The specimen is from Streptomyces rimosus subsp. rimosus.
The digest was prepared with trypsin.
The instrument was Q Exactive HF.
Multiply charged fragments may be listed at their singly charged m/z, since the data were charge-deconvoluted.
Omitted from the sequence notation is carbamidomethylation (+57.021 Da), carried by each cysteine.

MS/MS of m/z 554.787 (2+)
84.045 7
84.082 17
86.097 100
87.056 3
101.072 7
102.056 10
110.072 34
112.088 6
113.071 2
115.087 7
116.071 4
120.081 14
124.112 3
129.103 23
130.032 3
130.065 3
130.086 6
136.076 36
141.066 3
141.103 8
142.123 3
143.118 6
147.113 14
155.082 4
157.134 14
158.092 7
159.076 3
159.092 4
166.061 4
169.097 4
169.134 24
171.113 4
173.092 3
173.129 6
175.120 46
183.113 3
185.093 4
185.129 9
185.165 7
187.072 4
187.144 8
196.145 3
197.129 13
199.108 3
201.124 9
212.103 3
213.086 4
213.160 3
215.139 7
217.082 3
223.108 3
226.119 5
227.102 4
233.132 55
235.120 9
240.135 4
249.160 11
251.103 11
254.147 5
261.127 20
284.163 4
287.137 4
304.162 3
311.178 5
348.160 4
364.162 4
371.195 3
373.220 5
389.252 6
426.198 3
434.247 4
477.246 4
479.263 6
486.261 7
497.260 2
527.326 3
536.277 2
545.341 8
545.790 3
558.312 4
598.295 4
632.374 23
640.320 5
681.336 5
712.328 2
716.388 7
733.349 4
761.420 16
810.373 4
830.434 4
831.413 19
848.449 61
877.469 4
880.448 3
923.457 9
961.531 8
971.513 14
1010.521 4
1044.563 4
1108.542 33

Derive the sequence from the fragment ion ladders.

Precursor neutral mass is 1107.559 Da (m/z 554.787, charge state 2+).

y ladder, read from the C-terminal end, beginning with water plus a proton (19.018):
y1 175.120: +156.102 = R
y3 389.252: +214.132 = a gap (could be L/I + T, in either order)
y? 545.341: +156.089 = a gap (could be R, or G + V, in either order)
y? 632.374: +87.033 = S
y? 761.420: +129.046 = E
y? 848.449: +87.029 = S
y? 961.531: +113.082 = L/I
Remaining mass between the last y ion and MH+: 147.04 = M(+15.99)

From the N-terminus, the b series, with one proton (1.007) as its origin:
b2 261.127: +260.120 = a gap (could be L/I + M(+15.99), or P + Y, in either order)
b3 348.160: +87.033 = S

Putting the steps together: M(ox)LSES(156.089 Da)(214.132 Da)R. This is not a full sequence. Read L as L or I.

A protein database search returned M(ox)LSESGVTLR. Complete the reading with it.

Gap 156.089 -> GV (156.090)
Gap 214.132 -> TL (214.132)
Total: 1107.559 Da calculated, 1107.559 Da from the precursor.

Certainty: 99%
Peaks accounted for: imm(E-18) at 84.05 | imm(L/I) at 86.10 | imm(E) at 102.06 | imm(R-17) at 112.09 | y1-17 at 158.09 | y1 at 175.12 | b2-64 at 197.13 | a2 at 233.13 | b2 at 261.13 | b3-64 at 284.16 | b3 at 348.16 | y3 at 389.25 | y5-18 at 527.33 | y5 at 545.34 | y6 at 632.37 | y7 at 761.42 | y8-18 at 830.43 | y8 at 848.45 | y9 at 961.53